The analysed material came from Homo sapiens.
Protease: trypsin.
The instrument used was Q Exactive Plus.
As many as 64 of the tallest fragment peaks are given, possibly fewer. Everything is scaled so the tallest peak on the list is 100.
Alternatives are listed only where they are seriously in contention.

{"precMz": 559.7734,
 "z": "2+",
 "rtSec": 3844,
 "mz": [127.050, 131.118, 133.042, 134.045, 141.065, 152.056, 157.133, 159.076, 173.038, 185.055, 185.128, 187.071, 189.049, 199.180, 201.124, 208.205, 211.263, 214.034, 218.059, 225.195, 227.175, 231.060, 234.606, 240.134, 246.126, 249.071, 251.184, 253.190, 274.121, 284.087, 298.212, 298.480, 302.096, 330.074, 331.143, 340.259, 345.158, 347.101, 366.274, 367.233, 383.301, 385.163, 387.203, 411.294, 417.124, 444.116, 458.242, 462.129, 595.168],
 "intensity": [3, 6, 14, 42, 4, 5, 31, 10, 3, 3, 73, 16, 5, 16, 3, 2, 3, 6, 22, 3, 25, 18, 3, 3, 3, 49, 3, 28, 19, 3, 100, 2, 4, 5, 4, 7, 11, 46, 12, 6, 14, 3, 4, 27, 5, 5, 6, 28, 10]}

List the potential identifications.
ALLLLC[Carbamidomethyl]GEDD
How sure: 0.99

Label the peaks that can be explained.
133.042 = imm. C(cam), 134.045 = y1, 157.133 = a2, 159.076 = int. GE-CO, 185.128 = b2, 187.071 = int. GE, 199.180 = int. LL-CO, 218.059 = int. C[Carbamidomethyl]G, 227.175 = int. LL, 231.060 = y2-H2O, 246.126 = int. LC[Carbamidomethyl]-CO, 249.071 = y2, 274.121 = int. LC[Carbamidomethyl], 284.087 = int. GED-H2O, 298.212 = b3, 302.096 = int. GED, 331.143 = int. LC[Carbamidomethyl]G, 340.259 = int. LLL, 347.101 = int. C[Carbamidomethyl]GE, 383.301 = a4, 387.203 = int. LLC[Carbamidomethyl], 411.294 = b4, 417.124 = y4-H2O, 462.129 = int. C[Carbamidomethyl]GED, 595.168 = y5

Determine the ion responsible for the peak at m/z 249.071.
Ion: y2. m/z: 249.071. Corresponds to the last 2 residues (DD), charge 1+.

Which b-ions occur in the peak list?
b2, b3 and b4.

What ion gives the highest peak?
The signal at m/z 298.212 is annotated b3: the first 3 residues (ALL), charge 1+.